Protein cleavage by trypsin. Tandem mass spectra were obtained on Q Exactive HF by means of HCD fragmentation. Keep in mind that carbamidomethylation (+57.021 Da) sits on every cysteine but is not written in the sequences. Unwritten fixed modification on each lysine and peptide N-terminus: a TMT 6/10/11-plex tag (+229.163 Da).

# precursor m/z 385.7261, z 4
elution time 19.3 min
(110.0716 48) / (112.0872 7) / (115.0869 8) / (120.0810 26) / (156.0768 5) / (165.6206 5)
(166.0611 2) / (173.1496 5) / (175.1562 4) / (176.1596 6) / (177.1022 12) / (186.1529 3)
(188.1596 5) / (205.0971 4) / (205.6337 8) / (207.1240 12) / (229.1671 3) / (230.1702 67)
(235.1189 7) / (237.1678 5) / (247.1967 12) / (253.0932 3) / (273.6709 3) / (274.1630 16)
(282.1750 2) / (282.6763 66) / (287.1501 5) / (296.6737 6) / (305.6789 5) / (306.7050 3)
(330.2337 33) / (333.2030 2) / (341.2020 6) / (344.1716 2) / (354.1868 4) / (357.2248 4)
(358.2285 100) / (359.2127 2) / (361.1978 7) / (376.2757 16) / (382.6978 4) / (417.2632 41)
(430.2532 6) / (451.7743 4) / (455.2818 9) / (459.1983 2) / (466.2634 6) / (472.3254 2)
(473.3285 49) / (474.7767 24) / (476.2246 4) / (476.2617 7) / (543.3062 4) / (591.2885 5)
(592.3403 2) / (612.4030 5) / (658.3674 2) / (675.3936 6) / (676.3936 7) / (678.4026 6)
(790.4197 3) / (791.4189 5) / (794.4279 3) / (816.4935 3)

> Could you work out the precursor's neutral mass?
The calculation (m/z − 1.00728) × 4 returns 1538.875 Da.

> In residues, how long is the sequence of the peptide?
Number of residues: 9.

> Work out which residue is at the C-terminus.
Lysine, K.

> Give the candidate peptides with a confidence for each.
QPHN(deam)GFRPK
How sure: 0.99

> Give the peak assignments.
110.07 (immonium H); 112.09 (immonium R-NH3); 120.08 (immonium F); 177.10 (int. GF-CO); 205.10 (int. GF); 207.12 (int. PH-CO); 230.17 (cleaved tag); 235.12 (int. PH); 237.17 (y2++); 253.09 (int. HN(deam)); 296.67 (b3++); 306.71 (y3-NH3++); 330.23 (a1); 354.19 (b4++); 358.23 (b1); 361.20 (int. GFR); 376.28 (y1); 382.70 (b5++); 417.26 (y5++); 455.28 (b2); 466.26 (y6-NH3++); 473.33 (y2); 474.78 (y6++); 476.22 (int. N(deam)GFR); 543.31 (y7++); 592.34 (b3); 612.40 (y3-NH3); 816.49 (y5-NH3)

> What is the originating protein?
SPATS2-like protein (SPATS2L, Q9NUQ6), residues 474 to 482.